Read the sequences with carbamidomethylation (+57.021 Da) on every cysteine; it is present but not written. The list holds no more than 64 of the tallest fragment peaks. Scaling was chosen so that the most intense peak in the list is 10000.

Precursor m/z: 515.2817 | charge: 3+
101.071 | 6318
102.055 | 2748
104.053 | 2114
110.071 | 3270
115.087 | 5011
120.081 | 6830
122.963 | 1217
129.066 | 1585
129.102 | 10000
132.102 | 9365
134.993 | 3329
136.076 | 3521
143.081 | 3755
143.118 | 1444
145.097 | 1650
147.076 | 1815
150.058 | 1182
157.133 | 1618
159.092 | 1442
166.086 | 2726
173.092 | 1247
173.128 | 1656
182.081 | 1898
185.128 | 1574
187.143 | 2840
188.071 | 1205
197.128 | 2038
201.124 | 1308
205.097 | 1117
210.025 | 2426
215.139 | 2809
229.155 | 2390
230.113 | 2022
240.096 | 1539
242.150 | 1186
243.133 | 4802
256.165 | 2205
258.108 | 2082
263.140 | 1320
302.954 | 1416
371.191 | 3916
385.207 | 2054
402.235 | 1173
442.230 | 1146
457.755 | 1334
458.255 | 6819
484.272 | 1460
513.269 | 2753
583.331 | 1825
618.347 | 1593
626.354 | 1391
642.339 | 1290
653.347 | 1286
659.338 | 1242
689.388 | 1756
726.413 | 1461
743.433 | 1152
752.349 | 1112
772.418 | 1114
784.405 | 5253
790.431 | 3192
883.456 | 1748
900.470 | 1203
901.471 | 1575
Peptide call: AALEQIQTAKTQEL, almost certain, 99%
Mods: none | Chemical formula: C66H114N18O24 | Calculated monoisotopic mass: 1542.8253 Da | Precursor error: -1.3 ppm | Matched intensity: 37% | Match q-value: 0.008 | Protein: GRIP1-associated protein 1 (GRIPAP1, Q4V328) | Measured neutral mass: 1542.823 Da | Residues the ladder does not order: K10-Q12
Ions assigned: y1 at 132.10; imm. Q at 101.07; a2 at 115.09; y2-18 at 243.13; y3-18 at 371.19; b2 at 143.08; y7 at 790.43; b5 at 513.27; imm. E at 102.06; b3 at 256.17; b4 at 385.21; y6 at 689.39; y5 at 618.35; y8-17 at 901.47; b6 at 626.35; b12^2+ at 642.34; y8-18 at 900.47; int(TAKT) at 402.24; int(ALEQ) at 442.23; y7-18 at 772.42

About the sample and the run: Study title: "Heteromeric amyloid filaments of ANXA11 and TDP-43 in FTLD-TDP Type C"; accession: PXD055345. Organism: Homo sapiens. Sample conditions: material: prefrontal cortex, sarkosyl-insoluble filament extract; clinical group: FTLD-TDP type C; extract: sarkosyl-insoluble, chymotrypsin digest; fraction: 2. The peptides result from digestion with chymotrypsin. Spectra from Q Exactive Plus, fragmentation method HCD.